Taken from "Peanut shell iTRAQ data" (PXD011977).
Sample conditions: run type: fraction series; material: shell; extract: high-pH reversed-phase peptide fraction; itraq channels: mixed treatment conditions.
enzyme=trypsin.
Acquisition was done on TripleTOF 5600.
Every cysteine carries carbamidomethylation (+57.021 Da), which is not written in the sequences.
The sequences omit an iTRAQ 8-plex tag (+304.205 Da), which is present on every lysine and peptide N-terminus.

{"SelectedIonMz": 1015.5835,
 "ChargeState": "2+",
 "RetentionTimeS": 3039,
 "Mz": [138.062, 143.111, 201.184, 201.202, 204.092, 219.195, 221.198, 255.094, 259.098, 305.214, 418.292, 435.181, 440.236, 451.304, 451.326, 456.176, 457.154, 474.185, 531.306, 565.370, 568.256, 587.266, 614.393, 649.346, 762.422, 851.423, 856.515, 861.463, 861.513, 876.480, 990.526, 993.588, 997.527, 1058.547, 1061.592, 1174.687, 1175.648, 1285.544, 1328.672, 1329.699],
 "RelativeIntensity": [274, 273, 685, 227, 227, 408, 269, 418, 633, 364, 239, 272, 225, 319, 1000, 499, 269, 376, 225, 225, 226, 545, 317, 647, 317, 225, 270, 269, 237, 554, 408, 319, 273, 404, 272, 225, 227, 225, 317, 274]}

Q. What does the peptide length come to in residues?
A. 13 amino acid residues.

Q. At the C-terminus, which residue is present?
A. Lysine [K].

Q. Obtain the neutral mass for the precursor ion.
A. The expression (m/z − 1.00728) × 2 evaluates to 2029.152 Da.

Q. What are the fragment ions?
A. y1 +K (451.326) | y2 +Y (614.393) | y4 +LE (856.515) | b4 (649.346) | b5 +L (762.422) | b6 +V (861.513) | b7 +E (990.526) | b8 +A (1061.592) | b9 +I (1174.687) | tag ion (305.214)

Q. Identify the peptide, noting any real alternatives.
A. GSAELVEAILEYK
Reliability: confident, 99%

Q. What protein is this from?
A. RING-type E3 ubiquitin transferase (Ahy_A10g047014, A0A445B1C0), residues 536 to 548; the same sequence is also encoded elsewhere (other genes: 1).

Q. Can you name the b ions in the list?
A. b4, b5, b6, b7, b8 and b9.

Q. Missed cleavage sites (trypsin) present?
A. Zero missed sites.

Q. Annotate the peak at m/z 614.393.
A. The signal at m/z 614.393 corresponds to y2, namely the last 2 residues (YK), charge 1+.